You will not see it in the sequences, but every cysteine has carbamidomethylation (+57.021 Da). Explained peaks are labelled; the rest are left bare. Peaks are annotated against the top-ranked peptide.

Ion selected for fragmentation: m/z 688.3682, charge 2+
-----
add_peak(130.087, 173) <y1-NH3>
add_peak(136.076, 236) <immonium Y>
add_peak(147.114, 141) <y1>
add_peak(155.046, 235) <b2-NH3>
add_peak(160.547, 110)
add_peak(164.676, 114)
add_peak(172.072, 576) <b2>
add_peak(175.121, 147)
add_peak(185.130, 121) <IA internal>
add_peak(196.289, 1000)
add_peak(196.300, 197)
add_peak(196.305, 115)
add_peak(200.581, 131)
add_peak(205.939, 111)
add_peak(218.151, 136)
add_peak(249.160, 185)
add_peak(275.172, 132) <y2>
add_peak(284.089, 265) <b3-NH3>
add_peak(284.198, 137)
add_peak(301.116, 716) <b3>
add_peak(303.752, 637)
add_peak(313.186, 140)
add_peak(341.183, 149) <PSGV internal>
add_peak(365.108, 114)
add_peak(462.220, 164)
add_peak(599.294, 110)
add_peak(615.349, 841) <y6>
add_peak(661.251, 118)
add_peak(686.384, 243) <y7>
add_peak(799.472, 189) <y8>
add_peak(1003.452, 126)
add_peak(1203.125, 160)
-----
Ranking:
* GNEIYIAPSGVQK (99%)
PTMs: none | Calculated monoisotopic mass: 1374.7143 Da | Error: +5.5 ppm | Intensity explained: 50% | Cleavages seen: 7 of 12 | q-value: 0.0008 | Protein match: Methylthioribulose-1-phosphate dehydratase (APIP, A0A9L0RFT4) | Position in protein: 120-132 | Order not fixed by the main ion series: G1-N2, I4-Y5, P8-V11

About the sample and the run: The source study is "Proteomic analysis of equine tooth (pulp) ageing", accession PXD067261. The material is from Equus caballus. Enzymatic digestion was performed using trypsin. Data were collected on Q Exactive HF.